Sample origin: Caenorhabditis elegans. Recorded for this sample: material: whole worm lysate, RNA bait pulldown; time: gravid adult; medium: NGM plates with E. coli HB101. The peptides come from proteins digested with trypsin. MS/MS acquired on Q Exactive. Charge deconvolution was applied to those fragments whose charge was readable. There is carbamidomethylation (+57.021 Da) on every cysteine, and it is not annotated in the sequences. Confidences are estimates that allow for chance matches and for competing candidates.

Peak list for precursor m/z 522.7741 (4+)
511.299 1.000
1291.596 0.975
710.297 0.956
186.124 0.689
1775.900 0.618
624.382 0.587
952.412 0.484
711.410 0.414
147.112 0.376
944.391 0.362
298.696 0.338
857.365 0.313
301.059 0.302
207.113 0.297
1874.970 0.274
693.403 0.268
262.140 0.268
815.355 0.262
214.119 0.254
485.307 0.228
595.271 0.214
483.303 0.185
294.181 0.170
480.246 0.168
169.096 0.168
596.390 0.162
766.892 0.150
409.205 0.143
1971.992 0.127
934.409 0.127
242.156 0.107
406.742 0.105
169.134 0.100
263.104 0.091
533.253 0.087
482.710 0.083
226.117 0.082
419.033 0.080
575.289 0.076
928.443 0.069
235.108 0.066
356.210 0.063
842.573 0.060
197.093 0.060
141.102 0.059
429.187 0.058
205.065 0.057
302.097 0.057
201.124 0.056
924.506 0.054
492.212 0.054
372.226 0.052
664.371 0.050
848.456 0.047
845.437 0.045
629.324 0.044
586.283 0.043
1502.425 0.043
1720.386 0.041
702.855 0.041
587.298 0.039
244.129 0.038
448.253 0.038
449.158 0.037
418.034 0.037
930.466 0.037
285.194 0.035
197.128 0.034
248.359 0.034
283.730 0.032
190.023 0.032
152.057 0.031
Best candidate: VNVSGVKIPEHINDEYFK, 99%
Mass error: -0.7 ppm; Explained intensity: 33%; Source protein: Large ribosomal subunit protein eL6 (rpl-6, P47991); Position in protein: 129-146; Measured neutral mass: 2087.067 Da; Order taken from the database: V1-N2, S4-V6, K7-I8, P9-E10, N13-D14, E15-Y16
Marked peaks: 147.11 -> y1 | 186.12 -> a2 | 197.09 -> b2-NH3 | 214.12 -> b2 | 226.12 -> int VSG-H2O | 244.13 -> int VSG | 285.19 -> a3 | 294.18 -> y2 | 372.23 -> int SGVK | 533.25 -> y8++ | 586.28 -> y4 | 766.89 -> y12++ | 815.36 -> y6 | 928.44 -> y7 | 1291.60 -> y10 | 1775.90 -> y15 | 1874.97 -> y16 | 1971.99 -> y17-NH3